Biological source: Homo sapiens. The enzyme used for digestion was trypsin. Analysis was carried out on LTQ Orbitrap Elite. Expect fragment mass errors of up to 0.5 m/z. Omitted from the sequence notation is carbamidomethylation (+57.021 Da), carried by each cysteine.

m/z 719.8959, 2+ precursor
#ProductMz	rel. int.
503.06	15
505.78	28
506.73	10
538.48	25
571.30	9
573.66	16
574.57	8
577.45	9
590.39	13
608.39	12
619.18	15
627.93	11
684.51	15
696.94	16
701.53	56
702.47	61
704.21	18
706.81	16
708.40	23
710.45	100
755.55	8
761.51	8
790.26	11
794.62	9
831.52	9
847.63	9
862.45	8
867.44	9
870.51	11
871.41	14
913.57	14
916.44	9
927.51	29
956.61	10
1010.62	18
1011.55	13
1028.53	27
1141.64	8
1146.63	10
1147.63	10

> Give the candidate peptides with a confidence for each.
#1 ALLLTGDFSQAGNK[Label:2H(4)] | 99%

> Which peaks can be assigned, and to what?
571.30 y11++
590.39 y6-H2O
608.39 y6
627.93 y12++
684.51 b7 or y13++
710.45 precursor-H2O++
755.55 y7
831.52 b8
870.51 y8
927.51 y9
1028.53 y10
1141.64 y11
1146.63 a12

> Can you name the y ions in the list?
y6, y7, y8, y9, y10, y11 and y12.

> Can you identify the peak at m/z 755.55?
You are looking at y7 at m/z 755.55, which corresponds to the last 7 residues (FSQAGNK), charge 1+.

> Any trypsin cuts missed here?
None.

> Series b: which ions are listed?
b8.